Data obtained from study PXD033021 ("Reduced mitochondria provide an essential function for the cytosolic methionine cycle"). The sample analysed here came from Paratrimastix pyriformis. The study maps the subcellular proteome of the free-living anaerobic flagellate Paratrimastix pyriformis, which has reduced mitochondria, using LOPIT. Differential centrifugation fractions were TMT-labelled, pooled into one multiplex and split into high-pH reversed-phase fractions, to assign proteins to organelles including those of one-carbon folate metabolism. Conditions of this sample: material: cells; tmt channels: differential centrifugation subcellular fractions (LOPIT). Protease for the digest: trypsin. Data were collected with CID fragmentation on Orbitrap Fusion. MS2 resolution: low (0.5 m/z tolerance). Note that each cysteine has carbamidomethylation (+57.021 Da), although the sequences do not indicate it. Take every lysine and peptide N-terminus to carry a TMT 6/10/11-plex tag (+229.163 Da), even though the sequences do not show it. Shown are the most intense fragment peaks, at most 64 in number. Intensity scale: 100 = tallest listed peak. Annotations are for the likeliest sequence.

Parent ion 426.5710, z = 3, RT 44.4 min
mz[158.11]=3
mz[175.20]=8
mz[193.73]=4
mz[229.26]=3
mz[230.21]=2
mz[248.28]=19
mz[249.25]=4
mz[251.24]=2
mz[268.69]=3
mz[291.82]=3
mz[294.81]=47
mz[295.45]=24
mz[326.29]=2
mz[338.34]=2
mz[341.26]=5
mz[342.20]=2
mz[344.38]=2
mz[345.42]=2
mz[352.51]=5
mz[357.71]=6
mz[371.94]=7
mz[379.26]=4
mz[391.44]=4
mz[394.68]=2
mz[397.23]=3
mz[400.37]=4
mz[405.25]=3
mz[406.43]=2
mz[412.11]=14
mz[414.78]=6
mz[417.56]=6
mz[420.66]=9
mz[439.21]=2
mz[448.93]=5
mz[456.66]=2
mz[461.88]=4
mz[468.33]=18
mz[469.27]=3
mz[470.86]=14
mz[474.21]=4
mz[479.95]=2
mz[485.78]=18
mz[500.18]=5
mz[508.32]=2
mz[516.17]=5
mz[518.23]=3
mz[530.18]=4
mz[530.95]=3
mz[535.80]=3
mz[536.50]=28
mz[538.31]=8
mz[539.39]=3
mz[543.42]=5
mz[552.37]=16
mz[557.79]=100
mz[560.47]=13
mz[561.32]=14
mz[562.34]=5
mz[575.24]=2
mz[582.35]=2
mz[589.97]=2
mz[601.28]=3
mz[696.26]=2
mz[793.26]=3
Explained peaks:
m/z 175.20: y1
m/z 338.34: y2
m/z 420.66: b5^2
m/z 468.33: b2-NH3
m/z 469.27: b2-NH3+i
m/z 470.86: b6^2
m/z 536.50: y4
m/z 552.37: b7^2
First choice: RVPCPTYR, 99%
Mods: only the fixed ones | Mass error: -0.1 ppm | Intensity explained: 19% | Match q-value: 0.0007 | Source protein: Hect e3 ubiquitin (PAPYR_5914, A0ABQ8UIW6) | Location: 273-280